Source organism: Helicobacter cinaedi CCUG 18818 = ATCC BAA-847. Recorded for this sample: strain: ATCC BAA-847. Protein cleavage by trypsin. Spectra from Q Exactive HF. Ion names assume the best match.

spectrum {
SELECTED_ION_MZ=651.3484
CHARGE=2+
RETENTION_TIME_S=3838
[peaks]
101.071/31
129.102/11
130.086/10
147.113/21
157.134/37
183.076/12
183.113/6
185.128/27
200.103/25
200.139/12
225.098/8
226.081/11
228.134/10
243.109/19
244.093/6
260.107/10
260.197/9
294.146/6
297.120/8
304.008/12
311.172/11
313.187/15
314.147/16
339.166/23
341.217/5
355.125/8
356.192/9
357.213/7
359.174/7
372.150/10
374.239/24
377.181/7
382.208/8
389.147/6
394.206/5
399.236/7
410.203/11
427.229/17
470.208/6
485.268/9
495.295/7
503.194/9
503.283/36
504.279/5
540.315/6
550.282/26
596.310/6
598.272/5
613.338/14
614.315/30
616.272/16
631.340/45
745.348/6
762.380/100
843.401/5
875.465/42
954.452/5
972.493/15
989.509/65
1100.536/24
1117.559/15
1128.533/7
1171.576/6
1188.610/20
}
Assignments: 101.071 = imm. Q; 129.102 = y1-H2O; 130.086 = y1-NH3; 147.113 = y1; 157.134 = a2; 185.128 = b2; 200.103 = internal AQ; 200.139 = internal NL-CO; 226.081 = internal EN-H2O; 228.134 = internal NL; 243.109 = internal QN; 244.093 = internal EN; 260.107 = internal MQ; 260.197 = y2; 313.187 = b3; 314.147 = internal AQN; 356.192 = internal QNL; 357.213 = y3-NH3; 359.174 = internal NLM; 372.150 = internal QEN; 374.239 = y3; 389.147 = internal MQE; 399.236 = a4; 410.203 = b4-NH3; 427.229 = b4; 485.268 = y4-H2O; 503.194 = internal MQEN; 503.283 = y4; 540.315 = b5; 550.282 = y9-H2O^2; 614.315 = y5-NH3; 631.340 = y5; 745.348 = y6-NH3; 762.380 = y6; 875.465 = y7; 989.509 = y8; 1100.536 = y9-NH3; 1117.559 = y9; 1171.576 = y10-NH3; 1188.610 = y10
Proposed peptide: IAQNLMQENLK [99%]
Precursor error: +1.0 ppm | Share of listed intensity explained: 79% | Bond coverage: 10 of 10 | Precursor neutral mass: 1300.682 Da | Residues the ladder does not order: none